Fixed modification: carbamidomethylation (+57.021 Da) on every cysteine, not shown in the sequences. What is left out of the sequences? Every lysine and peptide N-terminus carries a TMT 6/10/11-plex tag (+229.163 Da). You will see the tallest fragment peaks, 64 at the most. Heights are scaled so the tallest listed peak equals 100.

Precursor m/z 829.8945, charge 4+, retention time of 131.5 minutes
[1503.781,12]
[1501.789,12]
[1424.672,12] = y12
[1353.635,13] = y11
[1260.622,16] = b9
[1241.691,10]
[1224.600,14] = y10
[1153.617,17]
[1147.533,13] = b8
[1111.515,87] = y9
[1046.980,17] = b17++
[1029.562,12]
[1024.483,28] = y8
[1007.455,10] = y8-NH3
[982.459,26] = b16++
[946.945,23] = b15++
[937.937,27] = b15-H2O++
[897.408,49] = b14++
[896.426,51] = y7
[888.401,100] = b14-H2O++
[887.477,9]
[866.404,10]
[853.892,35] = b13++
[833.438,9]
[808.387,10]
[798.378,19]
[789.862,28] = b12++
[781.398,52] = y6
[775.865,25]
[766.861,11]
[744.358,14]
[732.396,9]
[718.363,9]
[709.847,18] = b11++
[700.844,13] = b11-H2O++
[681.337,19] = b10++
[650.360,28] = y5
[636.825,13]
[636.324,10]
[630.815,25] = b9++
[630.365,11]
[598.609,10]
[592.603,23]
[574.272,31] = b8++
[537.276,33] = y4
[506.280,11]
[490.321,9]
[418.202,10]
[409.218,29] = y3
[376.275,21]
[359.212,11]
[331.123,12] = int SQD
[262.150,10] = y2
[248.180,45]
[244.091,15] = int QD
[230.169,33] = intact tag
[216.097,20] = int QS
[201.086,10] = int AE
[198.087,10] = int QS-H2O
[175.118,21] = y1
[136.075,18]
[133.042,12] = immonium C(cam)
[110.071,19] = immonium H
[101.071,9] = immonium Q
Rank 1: NEFHTSMALTGCQSVAEISQDMIQFSR
Match probability: 99%
Formula: C137[13C]4H223N38[15N]O47S3; Calculated monoisotopic mass: 3315.5525 Da; Precursor error: -1.1 ppm; Matched intensity: 72%; Protein match: FMN hydroxy acid dehydrogenase domain-containing protein (HAO2, A0ABI8A0C7); Location: 349-375; Protein's organism: Felis catus

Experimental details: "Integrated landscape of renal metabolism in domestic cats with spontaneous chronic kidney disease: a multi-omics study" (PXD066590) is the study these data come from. Species sampled: Felis catus. Conditions of this sample: material: kidney cortex. Peptides were produced with trypsin as the protease. The mass spectrometer used for acquisition was Orbitrap Fusion Lumos.